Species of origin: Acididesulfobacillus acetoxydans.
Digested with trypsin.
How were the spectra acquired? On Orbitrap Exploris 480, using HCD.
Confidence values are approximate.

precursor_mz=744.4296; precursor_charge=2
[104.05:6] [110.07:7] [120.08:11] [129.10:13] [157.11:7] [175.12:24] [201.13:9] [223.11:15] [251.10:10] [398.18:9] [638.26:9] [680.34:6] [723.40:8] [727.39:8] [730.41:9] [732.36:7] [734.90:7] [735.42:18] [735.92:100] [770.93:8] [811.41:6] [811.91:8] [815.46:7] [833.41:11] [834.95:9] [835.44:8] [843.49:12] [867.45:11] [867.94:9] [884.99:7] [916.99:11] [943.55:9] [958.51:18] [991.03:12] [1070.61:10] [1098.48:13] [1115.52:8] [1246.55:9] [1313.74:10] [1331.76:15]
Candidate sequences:
- RFQQGIIVQSVGR (90%)
PTMs: none
Formula: C65H110N22O18
Bond coverage: 5 of 12
Taxon: Acididesulfobacillus acetoxydans
Observed mass: 1486.845 Da
Marked peaks: 175.12 (y1) | 1331.76 (y12) | 730.41 (b6) | 843.49 (b7) | 1070.61 (b9) | 1313.74 (b12) | 157.11 (y1-H2O) | 735.42 (precursor-H2O 2+) | 735.92 (precursor-NH3 2+) | 120.08 (immonium F)